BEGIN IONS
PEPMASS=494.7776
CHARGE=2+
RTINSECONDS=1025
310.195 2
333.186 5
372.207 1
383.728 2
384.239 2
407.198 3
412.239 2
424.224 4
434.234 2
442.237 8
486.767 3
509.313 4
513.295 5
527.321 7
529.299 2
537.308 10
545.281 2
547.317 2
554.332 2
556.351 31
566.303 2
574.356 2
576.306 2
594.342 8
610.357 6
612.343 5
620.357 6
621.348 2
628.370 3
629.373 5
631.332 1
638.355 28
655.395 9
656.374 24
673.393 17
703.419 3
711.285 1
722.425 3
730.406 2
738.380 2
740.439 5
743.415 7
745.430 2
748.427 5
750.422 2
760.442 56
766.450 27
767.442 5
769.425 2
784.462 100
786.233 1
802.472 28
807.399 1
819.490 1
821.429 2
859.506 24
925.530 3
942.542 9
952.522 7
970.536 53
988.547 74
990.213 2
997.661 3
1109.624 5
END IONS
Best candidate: EVGRITKW (99%)
Modified residues: none
Chemical formula: C45H73N13O12
Theoretical neutral mass: 987.5502 Da
Precursor error: -9.6 ppm
Explained intensity: 59%
From protein: Serine/threonine-protein kinase/endoribonuclease IRE1 (ERN1, O75460)
Taxon: Homo sapiens
Neutral mass: 987.541 Da
Stretches of unproven order: none
Peak annotations: {"b7": 784.462, "precursor": 988.547, "y6": 760.442, "b6-H2O": 638.355, "b7-H2O": 766.450, "y7": 859.506, "b6": 656.374, "b5-H2O": 537.308, "b4": 442.237, "y6-NH3": 743.415, "y2": 333.186, "b7-NH3": 767.442, "b4-H2O": 424.224, "a6": 628.370, "y5": 703.419, "y3": 434.234, "y4-H2O": 529.299, "y4": 547.317, "b7-H2O²⁺": 383.728, "y6-NH3²⁺": 372.207}

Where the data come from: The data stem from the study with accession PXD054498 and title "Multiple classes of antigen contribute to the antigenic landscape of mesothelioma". This one is from Homo sapiens. No protease was added before measurement. Acquisition instrument: Bruker Daltonics timsTOF series.